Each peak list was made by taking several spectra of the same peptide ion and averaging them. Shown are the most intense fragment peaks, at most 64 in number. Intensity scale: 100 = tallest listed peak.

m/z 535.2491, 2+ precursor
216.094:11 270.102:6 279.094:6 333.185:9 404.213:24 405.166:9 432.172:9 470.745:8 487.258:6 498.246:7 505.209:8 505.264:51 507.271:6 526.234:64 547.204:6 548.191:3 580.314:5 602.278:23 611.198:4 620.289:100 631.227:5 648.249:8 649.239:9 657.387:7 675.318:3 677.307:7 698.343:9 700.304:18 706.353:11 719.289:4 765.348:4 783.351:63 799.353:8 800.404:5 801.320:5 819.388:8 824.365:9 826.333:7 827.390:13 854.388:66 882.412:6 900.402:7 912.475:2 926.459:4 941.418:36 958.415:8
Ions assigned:
333.185,y3 +TGR
404.213,y4 +A
505.264,y5 +T
620.289,y6 +D
783.351,y7 +Y
854.388,y8 +A
941.418,y9 +S
216.094,b2 +QS
487.258,y5-H2O
602.278,y6-H2O
765.348,y7-H2O
270.102,b3-NH3
547.204,b5-H2O
548.191,b5-NH3
648.249,b6-H2O
649.239,b6-NH3
719.289,b7-H2O
526.234,p-H2O++
279.094,internal-YD
Ranked matches:
  QSAYDTATGR (confident, 99%)
Calculated monoisotopic mass: 1068.4836 Da
Intensity explained: 72%
Stretches of unproven order: T8-R10

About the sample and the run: Origin (species): Zea mays. Fragmentation | CID.